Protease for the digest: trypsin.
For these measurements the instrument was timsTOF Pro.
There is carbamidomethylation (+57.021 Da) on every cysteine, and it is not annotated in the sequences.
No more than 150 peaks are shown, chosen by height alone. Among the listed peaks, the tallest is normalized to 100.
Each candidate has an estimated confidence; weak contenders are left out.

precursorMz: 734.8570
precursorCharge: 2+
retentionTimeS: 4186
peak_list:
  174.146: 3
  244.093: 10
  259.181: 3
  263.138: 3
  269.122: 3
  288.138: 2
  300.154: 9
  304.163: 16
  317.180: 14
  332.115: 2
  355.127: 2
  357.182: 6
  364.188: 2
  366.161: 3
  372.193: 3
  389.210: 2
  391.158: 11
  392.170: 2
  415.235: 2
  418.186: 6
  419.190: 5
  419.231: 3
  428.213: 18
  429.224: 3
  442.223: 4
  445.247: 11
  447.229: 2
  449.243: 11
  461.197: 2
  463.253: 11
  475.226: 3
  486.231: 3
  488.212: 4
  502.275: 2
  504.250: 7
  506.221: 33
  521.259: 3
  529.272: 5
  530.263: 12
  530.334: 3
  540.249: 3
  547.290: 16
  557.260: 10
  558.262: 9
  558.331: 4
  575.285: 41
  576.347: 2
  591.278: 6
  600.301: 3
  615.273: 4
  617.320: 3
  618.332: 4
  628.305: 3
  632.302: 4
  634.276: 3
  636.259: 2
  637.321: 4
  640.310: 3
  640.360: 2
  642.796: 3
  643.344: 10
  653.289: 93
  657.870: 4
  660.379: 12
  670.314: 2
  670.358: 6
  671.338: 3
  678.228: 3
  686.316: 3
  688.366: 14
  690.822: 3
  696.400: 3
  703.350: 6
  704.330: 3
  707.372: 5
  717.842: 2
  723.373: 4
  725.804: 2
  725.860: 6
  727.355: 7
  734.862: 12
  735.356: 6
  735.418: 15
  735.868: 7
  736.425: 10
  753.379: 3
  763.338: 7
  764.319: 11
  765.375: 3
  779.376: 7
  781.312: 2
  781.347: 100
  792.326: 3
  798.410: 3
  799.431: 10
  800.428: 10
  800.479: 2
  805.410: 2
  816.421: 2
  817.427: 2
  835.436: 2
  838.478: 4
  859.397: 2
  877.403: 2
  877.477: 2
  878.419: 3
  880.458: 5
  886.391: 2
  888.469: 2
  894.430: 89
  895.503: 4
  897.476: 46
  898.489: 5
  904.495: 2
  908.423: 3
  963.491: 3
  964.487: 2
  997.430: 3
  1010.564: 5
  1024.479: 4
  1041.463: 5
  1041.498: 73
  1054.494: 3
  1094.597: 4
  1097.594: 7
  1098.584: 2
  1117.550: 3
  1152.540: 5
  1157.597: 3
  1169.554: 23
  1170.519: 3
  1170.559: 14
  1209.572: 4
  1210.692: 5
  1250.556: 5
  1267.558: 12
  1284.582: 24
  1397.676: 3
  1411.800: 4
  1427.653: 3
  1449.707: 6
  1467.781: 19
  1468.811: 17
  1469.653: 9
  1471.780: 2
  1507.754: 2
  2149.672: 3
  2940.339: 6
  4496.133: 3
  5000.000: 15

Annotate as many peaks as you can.
int DQ: 244.093
b3: 300.154
y2: 304.163
int DQF: 391.158
b4: 428.213
y4-H2O: 488.212
y4: 506.221
y8++: 521.259
a5: 547.290
b5: 575.285
y10-NH3++: 634.276
y5-NH3: 636.259
y10++: 642.796
y5: 653.289
b6-H2O: 670.358
b6-NH3: 671.338
b6: 688.366
y11-NH3++: 690.822
y6-H2O: 763.338
y6-NH3: 764.319
y6: 781.347
b7-H2O: 798.410
b7: 816.421
y7-NH3: 877.403
y7: 894.430
b8: 963.491
b8 13C: 964.487
y8-NH3: 1024.479
y8: 1041.498
y9-NH3: 1152.540
y9: 1169.554
y9 13C: 1170.559
y10-NH3: 1267.558
y10: 1284.582
y11: 1397.676

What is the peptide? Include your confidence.
ALDQFLQFSDER 99%

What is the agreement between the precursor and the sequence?
The error is 0.0 ppm relative to the theoretical m/z of 734.8570.

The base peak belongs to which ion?
The annotation at m/z 781.347 is y6, which stands for the last 6 residues (QFSDER), charge 1+.